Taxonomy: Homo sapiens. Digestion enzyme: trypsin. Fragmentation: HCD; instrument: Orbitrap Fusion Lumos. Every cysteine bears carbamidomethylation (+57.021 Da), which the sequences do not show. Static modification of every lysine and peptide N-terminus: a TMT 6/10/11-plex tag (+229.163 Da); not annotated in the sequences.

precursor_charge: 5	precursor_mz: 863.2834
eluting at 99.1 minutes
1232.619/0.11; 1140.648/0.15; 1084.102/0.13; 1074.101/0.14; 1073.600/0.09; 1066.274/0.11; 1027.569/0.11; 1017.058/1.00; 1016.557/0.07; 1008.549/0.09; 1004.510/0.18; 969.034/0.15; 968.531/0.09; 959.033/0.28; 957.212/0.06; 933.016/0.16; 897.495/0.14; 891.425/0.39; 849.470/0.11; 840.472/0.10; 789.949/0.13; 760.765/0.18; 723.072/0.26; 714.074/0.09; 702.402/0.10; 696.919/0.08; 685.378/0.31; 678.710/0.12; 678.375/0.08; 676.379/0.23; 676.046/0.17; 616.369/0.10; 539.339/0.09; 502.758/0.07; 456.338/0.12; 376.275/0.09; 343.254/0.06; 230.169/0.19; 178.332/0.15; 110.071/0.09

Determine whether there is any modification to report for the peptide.
No, there is none to report.

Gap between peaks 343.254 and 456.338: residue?
With a residue mass of 113.084, leucine or isoleucine (L/I) matches the gap of 113.084.

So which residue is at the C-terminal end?
Residue: lysine (K).

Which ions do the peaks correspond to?
376.275 y1 | 539.339 y2 | 702.402 y3 | 849.470 y4 | 696.919 y7^2 | 789.949 y9^2 | 840.472 y10^2 | 897.495 y11^2 | 933.016 y12^2 | 968.531 y13^2 | 1017.058 y14^2 | 678.375 y14^3 | 1073.600 y15^2 | 343.254 b1 | 456.338 b2 | 616.369 b3 | 891.425 b5 | 1004.510 b6 | 1232.619 b8 | 959.033 b12^2 | 1027.569 b13^2 | 685.378 b13^3 | 1084.102 b14^2 | 723.072 b14^3 | 1140.648 b15^2 | 760.765 b15^3 | 1008.549 y14-NH3^2 | 110.071 immonium H | 230.169 cleaved tag | 678.710 y14^3+i | 969.034 y13^2+i | 1074.101 y15^2+i

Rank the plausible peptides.
LICCDILDVLDKHLIPAANTGESKVFYYK
Confidence in the match: 0.99

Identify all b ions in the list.
b1, b2, b3, b5, b6, b8, b12, b13, b14 and b15.

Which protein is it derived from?
14-3-3 protein epsilon (YWHAE, P62258), residues 95 to 123.